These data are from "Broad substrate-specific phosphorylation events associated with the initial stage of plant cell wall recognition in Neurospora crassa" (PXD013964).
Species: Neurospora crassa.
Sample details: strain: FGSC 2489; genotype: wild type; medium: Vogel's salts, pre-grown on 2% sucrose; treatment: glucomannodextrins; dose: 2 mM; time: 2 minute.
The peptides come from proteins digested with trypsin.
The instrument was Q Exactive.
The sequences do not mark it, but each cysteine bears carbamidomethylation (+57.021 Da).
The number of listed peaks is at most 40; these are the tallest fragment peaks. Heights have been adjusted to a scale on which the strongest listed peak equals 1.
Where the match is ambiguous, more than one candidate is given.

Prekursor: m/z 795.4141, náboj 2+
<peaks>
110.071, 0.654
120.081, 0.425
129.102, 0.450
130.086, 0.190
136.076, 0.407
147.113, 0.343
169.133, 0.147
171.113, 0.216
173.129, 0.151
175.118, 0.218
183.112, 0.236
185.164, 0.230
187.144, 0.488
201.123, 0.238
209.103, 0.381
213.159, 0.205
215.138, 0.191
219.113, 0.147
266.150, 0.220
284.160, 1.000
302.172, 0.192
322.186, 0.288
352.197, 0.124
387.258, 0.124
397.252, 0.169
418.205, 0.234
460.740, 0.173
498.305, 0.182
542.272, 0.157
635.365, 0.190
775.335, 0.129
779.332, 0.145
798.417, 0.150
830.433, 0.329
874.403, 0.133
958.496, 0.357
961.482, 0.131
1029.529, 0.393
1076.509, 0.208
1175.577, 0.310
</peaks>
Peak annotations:
147.113	y1
397.252	y3
498.305	y4
635.365	y5
798.417	y6
961.482	y7
1076.509	y8
1175.577	y9
201.123	b2
302.172	b3
129.102	y1-H2O
130.086	y1-NH3
183.112	b2-H2O
284.160	b3-H2O
173.129	a2
185.164	internal IV-CO
187.144	internal TI-CO
213.159	internal IV
215.138	internal TI
352.197	internal HTI
110.071	immonium H
136.076	immonium Y
First choice: ISTIVDYYHTIHK (0.90)
Modifications: none | Precursor mass error: -7.1 ppm | Cleavages seen: 10 of 12 | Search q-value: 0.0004 | Protein: mRNA processing protein (NCU00395, Q7RYR5) | Residues: 394-406 | Species: Neurospora crassa